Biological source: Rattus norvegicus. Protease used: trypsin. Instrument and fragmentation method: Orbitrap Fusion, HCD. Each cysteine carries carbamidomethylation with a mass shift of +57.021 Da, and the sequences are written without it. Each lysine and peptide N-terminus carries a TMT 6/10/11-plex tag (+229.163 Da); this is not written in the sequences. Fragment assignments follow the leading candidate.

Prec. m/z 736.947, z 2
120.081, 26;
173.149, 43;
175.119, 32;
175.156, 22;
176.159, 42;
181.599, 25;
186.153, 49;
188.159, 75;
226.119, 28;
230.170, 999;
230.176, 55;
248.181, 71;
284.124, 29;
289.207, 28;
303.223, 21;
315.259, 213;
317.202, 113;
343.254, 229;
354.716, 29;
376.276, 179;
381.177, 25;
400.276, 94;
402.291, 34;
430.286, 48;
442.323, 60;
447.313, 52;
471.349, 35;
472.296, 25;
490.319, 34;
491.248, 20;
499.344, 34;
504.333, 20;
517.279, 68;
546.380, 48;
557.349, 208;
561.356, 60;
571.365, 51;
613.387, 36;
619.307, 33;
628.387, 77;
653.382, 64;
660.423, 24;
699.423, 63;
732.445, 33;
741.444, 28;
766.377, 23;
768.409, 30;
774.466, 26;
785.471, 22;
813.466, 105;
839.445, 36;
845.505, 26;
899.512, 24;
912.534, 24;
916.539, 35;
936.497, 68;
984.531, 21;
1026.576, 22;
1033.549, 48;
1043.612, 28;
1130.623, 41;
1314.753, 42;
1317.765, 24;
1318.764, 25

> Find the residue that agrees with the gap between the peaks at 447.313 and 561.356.
The gap amounts to 114.043; the matching residue is asparagine (N) at residue mass 114.043.

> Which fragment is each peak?
376.276 = y1, 447.313 = y2, 561.356 = y3, 660.423 = y4, 774.466 = y5, 845.505 = y6, 916.539 = y7, 343.254 = b1, 442.323 = b2, 557.349 = b3, 628.387 = b4, 699.423 = b5, 813.466 = b6, 912.534 = b7, 1026.576 = b8, 430.286 = y2-NH3, 899.512 = y7-NH3, 315.259 = a1, 785.471 = a6, 230.170 = cleaved tag

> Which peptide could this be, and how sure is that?
LVDAANVNAK - 0.99